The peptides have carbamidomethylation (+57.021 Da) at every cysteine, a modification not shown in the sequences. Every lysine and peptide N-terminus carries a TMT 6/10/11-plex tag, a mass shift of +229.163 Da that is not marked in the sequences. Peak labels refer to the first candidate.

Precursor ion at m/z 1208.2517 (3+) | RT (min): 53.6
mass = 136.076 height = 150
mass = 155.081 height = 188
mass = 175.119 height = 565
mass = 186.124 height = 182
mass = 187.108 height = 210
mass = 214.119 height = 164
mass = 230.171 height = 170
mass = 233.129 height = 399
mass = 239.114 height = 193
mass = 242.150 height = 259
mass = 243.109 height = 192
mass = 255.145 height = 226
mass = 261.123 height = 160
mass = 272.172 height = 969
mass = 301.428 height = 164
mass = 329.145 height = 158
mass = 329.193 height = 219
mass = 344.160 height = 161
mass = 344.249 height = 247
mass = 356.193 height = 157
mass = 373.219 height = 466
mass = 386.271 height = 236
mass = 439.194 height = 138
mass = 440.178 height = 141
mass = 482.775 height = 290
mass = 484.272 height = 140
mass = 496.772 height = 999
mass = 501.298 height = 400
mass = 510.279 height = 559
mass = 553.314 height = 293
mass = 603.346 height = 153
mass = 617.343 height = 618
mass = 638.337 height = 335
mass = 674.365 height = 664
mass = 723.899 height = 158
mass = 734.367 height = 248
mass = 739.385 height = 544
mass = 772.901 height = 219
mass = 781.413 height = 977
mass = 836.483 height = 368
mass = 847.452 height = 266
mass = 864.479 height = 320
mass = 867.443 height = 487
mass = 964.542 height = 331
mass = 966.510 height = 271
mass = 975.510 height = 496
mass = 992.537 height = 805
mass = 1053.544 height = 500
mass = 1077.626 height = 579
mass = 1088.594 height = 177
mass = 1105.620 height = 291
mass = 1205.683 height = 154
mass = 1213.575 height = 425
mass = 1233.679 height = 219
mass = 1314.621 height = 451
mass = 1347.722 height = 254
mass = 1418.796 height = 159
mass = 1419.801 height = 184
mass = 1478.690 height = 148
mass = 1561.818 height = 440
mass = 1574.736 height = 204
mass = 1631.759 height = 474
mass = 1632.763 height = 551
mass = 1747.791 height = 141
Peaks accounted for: 175.119 is y1 +R, 272.172 is y2 +P, 373.219 is y3 +T, 510.279 is y4 +H, 638.337 is y5 +Q, 739.385 is y6 +T, 867.443 is y7 +Q, 966.510 is y8 +V, 1053.544 is y9 +S, 1213.575 is y10 +C, 1314.621 is y11 +T, 1574.736 is y13 +PY, 1631.759 is y14 +G, 386.271 is b1 +R, 501.298 is b2 +D, 864.479 is b5 +YSL, 992.537 is b6 +Q, 496.772 is b6 2+, 1105.620 is b7 +I, 553.314 is b7 2+, 1233.679 is b8 +Q, 617.343 is b8 2+, 1347.722 is b9 +N, 674.365 is b9 2+, 723.899 is b10 2+ +V, 1561.818 is b11 +D, 781.413 is b11 2+, 255.145 is y2-NH3, 356.193 is y3-NH3, 484.272 is b2-NH3, 242.150 is b2-H2O 2+, 734.367 is b4-NH3, 847.452 is b5-NH3, 975.510 is b6-NH3, 1088.594 is b7-NH3, 772.901 is b11-NH3 2+, 836.483 is a5, 964.542 is a6, 1077.626 is a7, 1205.683 is a8, 155.081 is internal-GP, 186.124 is internal-NV-CO, 187.108 is internal-SV, 214.119 is internal-NV, 233.129 is internal-PY-CO, 239.114 is internal-HT, 243.109 is internal-QN, 261.123 is internal-PY, 329.145 is internal-NVD, 136.076 is Imm-Y, 230.171 is cleaved tag, 1632.763 is y14 M+1
Putative peptide: RDYSLQIQNVDVTDDGPYTCSVQTQHTPR - very strong, 99%
PTMs: only the fixed ones; Formula: C150[13C]4H241N44[15N]O54S; Theoretical neutral mass: 3621.7321 Da; Share of listed intensity explained: 90%; Cleavages seen: 22 of 28; From protein: Neuronal growth regulator 1 (Negr1, Q80Z24); Observed mass: 3621.733 Da; Residues the ladder does not order: Y3-L5, V12-D15, P17-Y18

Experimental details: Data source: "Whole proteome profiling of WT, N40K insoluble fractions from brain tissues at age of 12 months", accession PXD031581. The origin of the sample is Mus musculus. Recorded for this sample: run type: fraction series; material: hippocampus; time: 12 months of age; extract: RIPA-insoluble fraction (8 M urea, 2% SDS); tmt mix: wild type and N40K transgenic; fraction: 32. The proteins were cleaved with trypsin. The peptide ions were fragmented by HCD; the mass spectrometer was Q Exactive HF.